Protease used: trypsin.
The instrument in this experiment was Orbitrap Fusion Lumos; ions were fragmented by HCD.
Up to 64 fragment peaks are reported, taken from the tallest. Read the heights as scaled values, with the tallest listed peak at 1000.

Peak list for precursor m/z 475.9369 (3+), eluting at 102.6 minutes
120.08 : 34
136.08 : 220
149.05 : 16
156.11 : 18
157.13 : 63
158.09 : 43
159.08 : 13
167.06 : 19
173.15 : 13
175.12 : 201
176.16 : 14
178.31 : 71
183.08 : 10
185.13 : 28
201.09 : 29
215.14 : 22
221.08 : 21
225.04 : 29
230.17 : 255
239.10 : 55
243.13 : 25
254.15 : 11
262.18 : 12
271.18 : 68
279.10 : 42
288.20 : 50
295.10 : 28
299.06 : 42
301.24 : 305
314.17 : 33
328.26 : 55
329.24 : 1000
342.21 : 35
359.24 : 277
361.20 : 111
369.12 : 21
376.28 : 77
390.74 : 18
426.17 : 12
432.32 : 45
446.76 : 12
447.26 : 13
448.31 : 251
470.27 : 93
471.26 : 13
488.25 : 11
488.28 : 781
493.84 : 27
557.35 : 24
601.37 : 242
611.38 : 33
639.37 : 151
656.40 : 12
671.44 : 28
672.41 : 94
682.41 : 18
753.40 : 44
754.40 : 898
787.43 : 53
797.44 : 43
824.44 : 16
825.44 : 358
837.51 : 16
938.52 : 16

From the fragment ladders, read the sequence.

Given a precursor m/z of 475.9369 and a charge of 3+, the neutral mass equals 1424.789 Da.

y series, C-terminal end first, starting from the mass of water plus a proton (19.018):
y1 175.12: +156.10 = R
y2 288.20: +113.08 = L/I
y3 359.24: +71.04 = A
y4 488.28: +129.04 = E
y5 601.37: +113.09 = L/I
y6 672.41: +71.04 = A
y7 787.43: +115.02 = D
Gap between the last y ion and the whole peptide (MH+): 638.37 = a gap of unknown composition

b series, reading in from the N-terminus, initial value a proton (1.007):
b1 329.24: +328.23 = V with the terminal +229.16
b3 639.37: +310.13 = a gap (could be F + Y, in either order)
b4 754.40: +115.03 = D
b5 825.44: +71.04 = A
b6 938.52: +113.08 = L/I

These steps get as far as [TMT6plex]-V{310.13}DALEALR, leaving the gaps open. Mass does not tell L from I, so L stands for either.

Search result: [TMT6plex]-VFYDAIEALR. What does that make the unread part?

310.13 = FY (calculated 310.132)
The whole peptide comes to 1424.787 Da, against 1424.789 measured.

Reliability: almost certain
Interpreted peaks: 329.24: b1; 754.40: b4; 488.28: y4; 825.44: b5; 301.24: a1; 359.24: y3; 230.17: whole tag; 448.31: a2; 601.37: y5; 136.08: Y immonium; 175.12: y1; 639.37: b3; 672.41: y6; 470.27: y4-H2O; 271.18: y2-NH3; 157.13: int AI-CO; 787.43: y7; 288.20: y2; 797.44: a5; 158.09: y1-NH3; 279.10: int YD; 342.21: y3-NH3; 120.08: F immonium; 611.38: a3; 314.17: int AIE; 201.09: int EA; 185.13: int AI; 243.13: int IE; 215.14: int IE-CO; 938.52: b6; 471.26: y4-NH3; 426.17: int FYD; 183.08: int EA-H2O